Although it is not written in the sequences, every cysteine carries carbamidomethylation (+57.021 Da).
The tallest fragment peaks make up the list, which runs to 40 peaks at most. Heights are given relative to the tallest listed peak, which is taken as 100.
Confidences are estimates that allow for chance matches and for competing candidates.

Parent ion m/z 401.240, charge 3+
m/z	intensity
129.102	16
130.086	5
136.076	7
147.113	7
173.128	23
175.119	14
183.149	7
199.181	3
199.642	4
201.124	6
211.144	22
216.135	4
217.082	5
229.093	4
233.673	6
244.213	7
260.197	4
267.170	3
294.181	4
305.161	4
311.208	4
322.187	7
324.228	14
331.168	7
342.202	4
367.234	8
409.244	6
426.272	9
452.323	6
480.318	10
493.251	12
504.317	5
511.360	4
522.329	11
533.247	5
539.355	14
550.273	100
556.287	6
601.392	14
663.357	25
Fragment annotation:
* 175.119 = y1 +R
* 322.187 = y2 +F
* 493.251 = y4 +GN
* 550.273 = y5 +G
* 663.357 = y6 +I
* 216.135 = b2 +SK
* 426.272 = b4 +PL
* 539.355 = b5 +I
* 305.161 = y2-NH3
* 533.247 = y5-NH3
* 409.244 = b4-NH3
* 522.329 = b5-NH3
* 511.360 = a5
* 183.149 = int. PL-CO
* 211.144 = int. PL
* 229.093 = int. GGN
* 324.228 = int. PLI
* 452.323 = int. KPLI
Sequence: SKPLIIGGNFR (confident, 98%)
Modified residues: none
Calculated monoisotopic mass: 1200.6979 Da
Bonds covered: 7 of 10
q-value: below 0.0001
Measured neutral mass: 1200.698 Da

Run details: Origin (species): Entamoeba histolytica HM-1:IMSS. The study asks which proteins bind the Rho small GTPase EhRacM, a negative regulator of macropinocytosis in Entamoeba histolytica. HA-tagged EhRacM and an empty HA vector (mock) were expressed in trophozoites, crosslinked, and immunoprecipitated with anti-HA. Three independent co-IP pairs were analysed by shotgun proteomics. Sample conditions: strain: HM-1:IMSS; material: trophozoites; genotype: empty vector (pEhEx-HA mock); treatment: DSP crosslinking; medium: BIS medium; extract: anti-HA co-immunoprecipitation eluate. For digestion, trypsin was used. Measurements were performed with Orbitrap Fusion Lumos as the instrument.